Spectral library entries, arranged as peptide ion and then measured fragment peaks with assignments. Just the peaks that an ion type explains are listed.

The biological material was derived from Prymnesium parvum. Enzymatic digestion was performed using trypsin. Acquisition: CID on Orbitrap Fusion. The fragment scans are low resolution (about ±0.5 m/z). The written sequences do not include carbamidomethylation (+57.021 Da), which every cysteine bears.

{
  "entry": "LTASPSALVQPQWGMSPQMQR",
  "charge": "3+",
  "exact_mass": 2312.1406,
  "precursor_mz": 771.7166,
  "m_z": [673.3, 737.5, 968.6, 934.4, 840.5, 659.3, 746.4, 843.4, 690.4, 950.6, 628.4, 969.6, 1120.5, 741.5, 1193.7, 610.3, 877.5, 718.9, 971.5, 786.8, 373.2, 723.4, 330.2, 841.6, 560.9, 434.2, 935.4, 660.3, 710.0, 916.5, 951.4],
  "y": [1000, 824, 621, 484, 431, 415, 340, 270, 215, 209, 196, 182, 157, 155, 152, 131, 130, 129, 110, 98, 91, 91, 82, 78, 76, 63, 60, 59, 58, 53, 51],
  "ann": ["y11^2+", "y12^2+", "b10", "y8", "b9", "y5", "y6", "y14^2+", "b13^2+", "b10-H2O", "b7", "b10 isotope", "y9", "b8", "b12", "b7-H2O", "y7", "b14^2+", "y17^2+", "y13^2+", "b4", "b8-H2O", "y5^2+", "b9 isotope", "y9^2+", "y3", "y8 isotope", "y5 isotope", "b14-H2O^2+", "y8-H2O", "b10-H2O isotope"]
}
Confidence: very strong, 99%